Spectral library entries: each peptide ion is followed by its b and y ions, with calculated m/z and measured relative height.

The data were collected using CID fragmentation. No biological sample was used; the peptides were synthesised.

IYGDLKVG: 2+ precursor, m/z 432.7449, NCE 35
[175.108,1] y2
[277.155,34] b2
[303.203,1] y3
[334.176,2] b3
[376.203,3] y7++
[395.229,4] b7++
[416.287,8] y4
[449.203,3] b4
[531.314,3] y5
[562.287,1] b5
[588.335,100] y6
[690.382,3] b6
[751.398,12] y7

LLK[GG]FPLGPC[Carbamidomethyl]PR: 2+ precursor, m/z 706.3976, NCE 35
[227.175,1] b2
[272.172,2] y2
[469.313,50] b3
[472.245,1] y8++
[529.255,10] y4
[586.277,27] y5
[593.313,53] y9++
[616.382,45] b4
[649.856,12] y10++
[699.361,2] y6
[796.413,100] y7
[826.519,14] b6
[883.540,5] b7
[943.482,68] y8
[1140.623,3] b9
[1185.620,4] y9

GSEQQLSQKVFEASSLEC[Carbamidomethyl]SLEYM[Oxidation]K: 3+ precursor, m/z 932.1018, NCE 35
[294.148,7] y2
[350.173,1] y5++
[393.689,5] y6++
[402.162,3] b4
[457.212,52] y3
[473.704,3] y7++
[493.749,3] b9++
[530.221,4] b5
[538.225,5] y8++
[543.283,4] b10++
[586.254,78] y4
[594.767,5] y9++
[616.817,10] b11++
[638.283,5] y10++
[643.305,14] b6
[681.799,14] y11++
[699.338,19] y5
[716.857,18] b13++
[717.318,22] y12++
[730.337,10] b7
[760.373,18] b14++
[781.839,11] y13++
[786.370,38] y6
[803.889,16] b15++
[855.373,15] y14++
[858.395,25] b8
[860.431,30] b16++
[904.908,55] y15++
[924.952,3] b17++
[946.401,23] y7
[986.490,8] b9
[1004.968,15] b18++
[1032.984,5] y17++
[1048.484,21] b19++
[1075.443,42] y8
[1076.500,29] y18++
[1085.559,12] b10
[1105.026,86] b20++
[1169.547,100] b21++
[1188.527,19] y9
[1197.072,8] y20++
[1232.627,8] b11
[1251.079,8] b22++
[1261.101,8] y21++
[1275.560,15] y10
[1324.596,37] b23++
[1325.622,42] y22++
[1361.670,7] b12
[1362.592,12] y11
[1432.707,7] b13
[1433.629,5] y12
[1519.739,5] b14
[1562.671,3] y13
[1606.771,1] b15
[1709.740,1] y14
[1719.855,5] b16

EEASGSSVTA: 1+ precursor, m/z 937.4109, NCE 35
[330.130,11] b3
[417.162,1] b4
[521.257,8] y6
[561.215,10] b6
[608.289,25] y7
[648.247,15] b7
[679.326,27] y8
[747.316,100] b8
[848.363,51] b9

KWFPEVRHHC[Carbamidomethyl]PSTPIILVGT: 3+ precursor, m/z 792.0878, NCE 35
[389.239,1] y4
[462.250,1] b3
[609.320,4] b9++
[688.345,4] b5
[689.335,8] b10++
[712.460,4] y7
[716.374,4] y13++
[737.862,4] b11++
[781.378,3] b12++
[831.902,5] b13++
[843.959,3] y15++
[900.540,3] y9
[936.970,15] b15++
[943.515,3] b7
[957.007,3] y17++
[993.512,62] b16++
[997.593,3] y10
[1030.541,1] y18++
[1050.054,100] b17++
[1099.588,40] b18++
[1123.581,21] y19++
[1128.099,10] b19++

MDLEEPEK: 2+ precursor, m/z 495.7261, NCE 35
[247.075,45] b2
[360.159,15] b3
[373.208,23] y3
[489.201,6] b4
[502.251,8] y4
[618.244,7] b5
[631.293,41] y5
[744.377,100] y6
[844.339,4] b7
[859.404,58] y7

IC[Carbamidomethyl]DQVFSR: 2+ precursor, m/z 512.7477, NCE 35
[175.119,2] y1
[262.151,9] y2
[274.122,25] b2
[389.149,8] b3
[409.219,28] y3
[456.206,30] y7++
[508.288,10] y4
[616.276,11] b5
[636.346,12] y5
[751.373,100] y6
[763.344,5] b6
[850.376,1] b7
[911.404,20] y7

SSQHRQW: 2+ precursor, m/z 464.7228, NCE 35
[175.071,5] b2
[205.097,10] y1
[220.598,1] b4++
[298.649,1] b5++
[303.130,3] b3
[313.662,17] y4++
[333.156,8] y2
[362.678,100] b6++
[377.691,22] y5++
[421.207,42] y6++
[440.189,27] b4
[489.257,57] y3
[596.290,27] b5
[626.316,90] y4
[724.349,13] b6
[754.374,14] y5

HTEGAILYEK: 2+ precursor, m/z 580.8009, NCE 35
[239.114,43] b2
[248.611,9] b5++
[276.155,16] y2
[333.197,2] y5++
[361.695,4] b7++
[368.156,4] b3
[368.716,2] y6++
[397.226,4] y7++
[425.178,2] b4
[439.219,27] y3
[443.227,4] b8++
[461.748,2] y8++
[496.215,8] b5
[507.748,3] b9++
[512.271,5] y9++
[552.303,47] y4
[609.299,16] b6
[665.387,10] y5
[722.383,34] b7
[736.424,4] y6
[793.445,36] y7
[885.446,32] b8
[922.488,100] y8
[1014.489,33] b9
[1023.536,84] y9

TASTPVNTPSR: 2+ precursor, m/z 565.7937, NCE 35
[173.092,6] b2
[175.119,5] y1
[359.204,59] y3
[361.172,8] b4
[385.711,28] y7++
[436.235,11] y8++
[458.225,3] b5
[460.251,17] y4
[479.751,25] y9++
[515.270,5] y10++
[557.293,83] b6
[574.294,16] y5
[671.336,6] b7
[673.363,3] y6
[770.416,100] y7
[772.384,20] b8
[871.463,11] y8
[956.468,3] b10
[958.495,41] y9

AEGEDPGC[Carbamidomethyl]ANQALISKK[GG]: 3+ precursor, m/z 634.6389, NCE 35
[201.087,9] b2
[258.108,2] b3
[261.156,5] y1
[295.187,2] y4++
[351.729,3] y5++
[387.151,6] b4
[389.251,7] y2
[451.277,1] y7++
[476.283,30] y3
[502.178,26] b5
[508.298,2] y8++
[543.817,2] y9++
[589.367,51] y4
[599.231,3] b6
[623.832,1] y10++
[652.343,3] y11++
[656.252,2] b7
[700.869,81] y12++
[702.451,35] y5
[758.383,20] y13++
[773.488,12] y6
[816.283,5] b8
[822.904,7] y14++
[851.415,100] y15++
[887.320,3] b9
[901.547,1] y7
[915.936,2] y16++
[1001.363,3] b10
[1129.422,3] b11
[1200.459,8] b12
[1313.543,3] b13